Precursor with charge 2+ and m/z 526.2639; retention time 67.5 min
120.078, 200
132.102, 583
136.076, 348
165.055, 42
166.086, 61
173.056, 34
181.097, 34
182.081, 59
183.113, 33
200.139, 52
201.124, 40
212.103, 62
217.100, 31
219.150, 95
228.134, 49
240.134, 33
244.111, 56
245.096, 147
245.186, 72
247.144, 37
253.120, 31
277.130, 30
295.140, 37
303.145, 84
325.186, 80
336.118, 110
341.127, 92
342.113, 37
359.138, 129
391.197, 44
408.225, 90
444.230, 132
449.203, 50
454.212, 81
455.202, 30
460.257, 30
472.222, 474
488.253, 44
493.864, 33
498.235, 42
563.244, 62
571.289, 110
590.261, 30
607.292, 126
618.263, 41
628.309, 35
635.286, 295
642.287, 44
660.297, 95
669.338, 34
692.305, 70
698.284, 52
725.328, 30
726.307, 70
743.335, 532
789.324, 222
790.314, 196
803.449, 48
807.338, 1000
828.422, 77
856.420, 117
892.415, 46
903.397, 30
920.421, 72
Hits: {"M(+15.99)PNLYGDIL": "99%"}
Mods: oxidation on M1
Monoisotopic mass: 1050.5056 Da
Precursor error: +7.3 ppm
Intensity explained: 81%
Protein match: Isocitrate dehydrogenase [NAD] subunit alpha, mitochondrial (IDH3A, P50213)
Precursor neutral mass: 1050.513 Da
Order not shown by the fragments: M1-P2
Fragment ions: 132.102 y1, 245.186 y2, 245.096 b2, 359.138 b3, 472.222 b4, 635.286 b5, 692.305 b6, 807.338 b7, 920.421 b8, 181.097 b2-CH4SO, 295.140 b3-CH4SO, 341.127 b3-H2O, 342.113 b3-NH3, 408.225 b4-CH4SO, 454.212 b4-H2O, 455.202 b4-NH3, 571.289 b5-CH4SO, 618.263 b5-NH3, 628.309 b6-CH4SO, 743.335 b7-CH4SO, 789.324 b7-H2O, 790.314 b7-NH3, 856.420 b8-CH4SO, 903.397 b8-NH3, 217.100 a2, 444.230 a4, 607.292 a5, 173.056 internal-GD, 200.139 internal-NL-CO, 212.103 internal-PN, 228.134 internal-NL, 325.186 internal-PNL, 336.118 internal-YGD, 391.197 internal-NLY, 449.203 internal-LYGD, 488.253 internal-PNLY, 660.297 internal-PNLYGD, 136.076 imm Y

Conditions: The sample was obtained from Homo sapiens. Experimental condition: strain: C1R.B*35:01; material: B-lymphoblastoid cells; genotype: transfected with HLA-B*35:01; treatment: uninfected; extract: HLA class I peptides immunopurified with W6/32 antibody; fraction: pool 4. The peptides were not produced by a protease digestion step. Spectra from Q Exactive.